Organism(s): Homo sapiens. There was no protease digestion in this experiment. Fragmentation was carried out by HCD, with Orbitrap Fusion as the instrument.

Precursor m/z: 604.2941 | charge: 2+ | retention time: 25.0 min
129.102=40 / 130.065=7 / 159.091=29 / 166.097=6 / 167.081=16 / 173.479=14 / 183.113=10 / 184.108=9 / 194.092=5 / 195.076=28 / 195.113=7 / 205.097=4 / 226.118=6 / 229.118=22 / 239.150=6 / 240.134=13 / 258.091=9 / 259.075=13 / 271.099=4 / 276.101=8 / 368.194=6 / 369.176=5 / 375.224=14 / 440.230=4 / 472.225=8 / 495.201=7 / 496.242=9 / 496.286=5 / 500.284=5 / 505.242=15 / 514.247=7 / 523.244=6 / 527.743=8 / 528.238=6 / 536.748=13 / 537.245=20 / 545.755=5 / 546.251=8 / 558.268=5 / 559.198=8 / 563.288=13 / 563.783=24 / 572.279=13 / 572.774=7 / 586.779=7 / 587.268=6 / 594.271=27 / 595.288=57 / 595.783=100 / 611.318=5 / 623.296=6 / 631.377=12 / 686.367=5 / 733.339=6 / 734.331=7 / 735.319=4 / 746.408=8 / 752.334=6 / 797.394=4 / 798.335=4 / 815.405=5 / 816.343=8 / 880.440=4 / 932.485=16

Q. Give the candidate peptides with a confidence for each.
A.
* QM(ox)WDKQKEV	confident

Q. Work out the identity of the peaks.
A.
Imm-W	159.091
y2-H2O	229.118
b2-H2O	258.091
b2-NH3	259.075
b2	276.101
y3	375.224
b7-H2O++	472.225
internal DKQK	500.284
b8-H2O++	536.748
b8-NH3++	537.245
b8++	545.755
internal WDKQ	558.268
b4-H2O	559.198
p-H2O++	595.288
p-NH3++	595.783
y5	631.377
y6	746.408
b6-NH3	816.343
y7	932.485

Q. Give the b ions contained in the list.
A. b2 and b8.